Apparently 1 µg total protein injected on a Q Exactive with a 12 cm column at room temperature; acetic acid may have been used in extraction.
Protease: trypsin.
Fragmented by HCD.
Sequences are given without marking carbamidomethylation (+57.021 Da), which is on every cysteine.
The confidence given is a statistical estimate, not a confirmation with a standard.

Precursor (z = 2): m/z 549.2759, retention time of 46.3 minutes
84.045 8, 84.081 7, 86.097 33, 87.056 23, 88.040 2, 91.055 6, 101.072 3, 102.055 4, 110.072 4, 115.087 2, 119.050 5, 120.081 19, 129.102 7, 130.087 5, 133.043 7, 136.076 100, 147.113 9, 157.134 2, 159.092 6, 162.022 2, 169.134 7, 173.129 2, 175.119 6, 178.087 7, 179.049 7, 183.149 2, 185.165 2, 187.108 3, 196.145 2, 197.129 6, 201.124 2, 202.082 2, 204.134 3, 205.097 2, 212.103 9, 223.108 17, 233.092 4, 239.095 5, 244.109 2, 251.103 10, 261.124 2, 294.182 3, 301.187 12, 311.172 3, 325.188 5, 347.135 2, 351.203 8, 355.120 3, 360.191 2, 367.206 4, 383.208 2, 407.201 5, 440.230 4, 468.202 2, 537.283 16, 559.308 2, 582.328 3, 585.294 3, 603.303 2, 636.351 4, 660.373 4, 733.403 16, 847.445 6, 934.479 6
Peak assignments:
147.113 → y1 +K
294.182 → y2 +F
351.203 → y3 +G
537.283 → y4 +W
636.351 → y5 +V
733.403 → y6 +P
367.206 → y6++
847.445 → y7 +N
934.479 → y8 +S
251.103 → b2 +YS
129.102 → y1-H2O
130.087 → y1-NH3
233.092 → b2-H2O
347.135 → b3-H2O
223.108 → a2
169.134 → int(PV-CO)
197.129 → int(PV)
202.082 → int(SN)
205.097 → int(GF)
212.103 → int(NP)
244.109 → int(WG)
311.172 → int(NPV)
383.208 → int(PVW)
440.230 → int(PVWG)
84.081 → K-NH3 immonium
87.056 → N immonium
120.081 → F immonium
136.076 → Y immonium
159.092 → W immonium
Proposed peptide: YSNPVWGFK (0.99)
Monoisotopic mass: 1096.5342 Da | Bond coverage: 8 of 8 | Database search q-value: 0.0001 | Order taken from the database: none